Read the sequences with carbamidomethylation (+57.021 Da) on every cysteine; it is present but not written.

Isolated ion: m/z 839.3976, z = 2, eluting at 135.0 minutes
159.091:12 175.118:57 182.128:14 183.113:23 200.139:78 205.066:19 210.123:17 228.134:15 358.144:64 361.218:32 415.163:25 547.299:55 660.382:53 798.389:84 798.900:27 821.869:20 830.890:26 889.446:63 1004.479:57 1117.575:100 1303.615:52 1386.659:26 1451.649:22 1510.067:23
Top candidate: QVM[Oxidation]GELDNDIWSVR (near certain, 99%)
Modified residues: oxidation on M3 | Elemental formula: C71H112N20O25S | Precursor error: -1.3 ppm | Share of listed intensity explained: 78% | Cleavages seen: 9 of 13 | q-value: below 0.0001 | Organism: Pseudomonas aeruginosa | Precursor neutral mass: 1676.781 Da | Order not shown by the fragments: Q1-V2, G4-E5, N8-D9, S12-V13
Fragment assignments: 159.091 -> imm W | 175.118 -> y1+ | 200.139 -> a2+ | 205.066 -> M[Oxidation]G internal | 210.123 -> b2-H2O+ | 228.134 -> b2+ | 358.144 -> b3-NH3+ | 361.218 -> y3+ | 415.163 -> b4-NH3+ | 547.299 -> y4+ | 660.382 -> y5+ | 830.890 -> precursor-NH3++ | 889.446 -> y7+ | 1004.479 -> y8+ | 1117.575 -> y9+ | 1303.615 -> y11+ | 1386.659 -> y12-CH4SO+

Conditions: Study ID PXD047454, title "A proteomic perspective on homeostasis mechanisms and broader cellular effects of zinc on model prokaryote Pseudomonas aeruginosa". The origin of the sample is Pseudomonas aeruginosa PAO1. Digestion: trypsin. The experiment used Q Exactive as its mass spectrometer.